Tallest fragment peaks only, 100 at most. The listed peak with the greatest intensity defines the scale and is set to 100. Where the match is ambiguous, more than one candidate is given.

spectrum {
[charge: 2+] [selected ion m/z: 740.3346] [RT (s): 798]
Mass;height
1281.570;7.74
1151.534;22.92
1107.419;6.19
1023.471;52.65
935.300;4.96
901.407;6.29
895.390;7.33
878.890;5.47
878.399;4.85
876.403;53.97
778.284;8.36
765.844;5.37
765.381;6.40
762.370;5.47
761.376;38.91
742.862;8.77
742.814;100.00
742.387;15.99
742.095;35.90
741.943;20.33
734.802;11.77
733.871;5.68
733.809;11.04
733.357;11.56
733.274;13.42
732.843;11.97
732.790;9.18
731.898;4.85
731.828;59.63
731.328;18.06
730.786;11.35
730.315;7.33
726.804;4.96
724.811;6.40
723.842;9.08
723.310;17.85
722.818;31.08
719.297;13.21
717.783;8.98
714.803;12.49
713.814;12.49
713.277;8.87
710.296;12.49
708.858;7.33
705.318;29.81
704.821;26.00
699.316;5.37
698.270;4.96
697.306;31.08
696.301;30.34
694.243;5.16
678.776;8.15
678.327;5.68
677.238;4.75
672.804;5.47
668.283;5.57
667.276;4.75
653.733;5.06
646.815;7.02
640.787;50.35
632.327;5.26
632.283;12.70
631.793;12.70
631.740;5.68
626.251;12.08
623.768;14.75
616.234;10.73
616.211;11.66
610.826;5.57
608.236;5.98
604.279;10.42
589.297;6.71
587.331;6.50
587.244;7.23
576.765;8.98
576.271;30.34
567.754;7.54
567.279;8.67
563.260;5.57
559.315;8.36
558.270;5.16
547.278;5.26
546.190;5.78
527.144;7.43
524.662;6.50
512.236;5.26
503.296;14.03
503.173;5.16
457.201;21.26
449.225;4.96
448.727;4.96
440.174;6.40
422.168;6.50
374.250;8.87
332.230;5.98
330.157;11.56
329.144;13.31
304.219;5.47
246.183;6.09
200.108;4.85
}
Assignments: {"b3": 329.144, "y3": 374.250, "b4-NH3": 440.174, "b4": 457.201, "y4": 503.296, "y8++": 512.236, "y9-NH3++": 567.754, "y9++": 576.271, "b5-NH3": 587.244, "b5": 604.279, "y10-H2O++": 631.793, "y10-NH3++": 632.283, "y5": 632.327, "y10++": 640.787, "b11++": 667.276, "y11-NH3++": 696.301, "y11++": 704.821, "y11++ isotope": 705.318, "b6": 719.297, "parent-H2O++": 731.328, "parent-NH3++": 731.828, "y6": 761.376, "y7": 876.403, "y8": 1023.471, "y9": 1151.534}
Best hit: AQEQFDEEEARK
Estimated probability: 99%
Elemental formula: C61H94N18O25; Precursor error: -6.1 ppm; Bond coverage: 10 of 11; Protein: Signal recognition particle protein (ffh, A0A444VSZ6)

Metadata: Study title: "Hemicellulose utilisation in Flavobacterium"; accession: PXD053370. Taxonomy: Flavobacterium sp. F52. Conditions of this sample: material: whole cells; medium: minimal A medium with glucose. Proteolysis: trypsin. Acquisition was done on Orbitrap Fusion.